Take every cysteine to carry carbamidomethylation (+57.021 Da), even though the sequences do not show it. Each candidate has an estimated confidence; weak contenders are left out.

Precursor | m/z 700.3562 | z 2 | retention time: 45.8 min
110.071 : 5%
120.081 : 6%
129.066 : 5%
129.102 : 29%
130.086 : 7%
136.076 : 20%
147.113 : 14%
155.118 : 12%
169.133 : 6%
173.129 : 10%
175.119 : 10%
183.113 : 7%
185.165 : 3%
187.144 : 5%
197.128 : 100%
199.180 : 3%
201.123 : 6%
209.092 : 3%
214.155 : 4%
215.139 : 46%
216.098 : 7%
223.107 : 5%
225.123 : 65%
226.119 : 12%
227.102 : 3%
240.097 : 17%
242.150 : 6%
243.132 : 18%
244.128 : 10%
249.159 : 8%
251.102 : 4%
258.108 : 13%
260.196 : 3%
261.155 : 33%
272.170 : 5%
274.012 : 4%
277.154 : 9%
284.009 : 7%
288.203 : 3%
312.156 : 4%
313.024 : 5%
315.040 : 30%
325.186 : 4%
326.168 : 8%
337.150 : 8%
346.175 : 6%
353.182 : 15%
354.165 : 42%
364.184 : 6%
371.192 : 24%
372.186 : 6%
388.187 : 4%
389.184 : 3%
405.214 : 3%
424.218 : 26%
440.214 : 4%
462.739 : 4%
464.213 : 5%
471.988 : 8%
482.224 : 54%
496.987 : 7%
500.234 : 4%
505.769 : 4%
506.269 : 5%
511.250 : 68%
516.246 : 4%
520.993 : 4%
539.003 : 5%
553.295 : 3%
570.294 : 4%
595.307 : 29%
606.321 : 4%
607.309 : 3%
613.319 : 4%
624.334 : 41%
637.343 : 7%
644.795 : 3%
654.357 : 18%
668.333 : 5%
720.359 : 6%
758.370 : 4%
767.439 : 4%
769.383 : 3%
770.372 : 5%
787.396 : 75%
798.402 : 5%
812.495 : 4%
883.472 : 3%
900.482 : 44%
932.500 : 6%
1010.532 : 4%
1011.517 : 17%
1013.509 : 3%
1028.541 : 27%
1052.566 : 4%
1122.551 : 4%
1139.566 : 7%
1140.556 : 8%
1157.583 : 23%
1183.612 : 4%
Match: (+42.01)-SLEQLYLSYNK [secure]
Modified residues: acetylation on the N-terminus
Cleavages seen: 9 of 10
Protein: Volume-regulated anion channel subunit LRRC8E (LRRC8E, Q6NSJ5)
Residues: 654-664
Species: Homo sapiens
Assigned peaks: 147.113: y1 | 261.155: y2 | 424.218: y3 | 511.250: y4 | 624.334: y5 | 787.396: y6 | 900.482: y7 | 1028.541: y8 | 1157.583: y9 | 243.132: b2 | 500.234: b4 | 613.319: b5 | 1139.566: b9 | 129.102: y1-H2O | 130.086: y1-NH3 | 244.128: y2-NH3 | 606.321: y5-H2O | 607.309: y5-NH3 | 769.383: y6-H2O | 770.372: y6-NH3 | 1010.532: y8-H2O | 1011.517: y8-NH3 | 505.769: y8-H2O²⁺ | 1140.556: y9-NH3 | 570.294: y9-H2O²⁺ | 225.123: b2-H2O | 354.165: b3-H2O | 482.224: b4-H2O | 595.307: b5-H2O | 758.370: b6-H2O | 215.139: a2 | 173.129: internal LS-CO | 183.113: internal LS-H2O | 201.123: internal LS | 214.155: internal QL-CO | 223.107: internal SY-CO | 240.097: internal EQ-H2O | 242.150: internal QL | 249.159: internal LY-CO | 251.102: internal SY | 258.108: internal EQ | 277.154: internal LY | 346.175: internal YLS-H2O | 353.182: internal LEQ-H2O | 364.184: internal YLS | 371.192: internal LEQ | 405.214: internal QLY | 136.076: imm(Y) | 506.269: y8-H2O²⁺ iso1

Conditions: Origin (species): Homo sapiens. Digestion protease: trypsin. Fragmentation mode: HCD.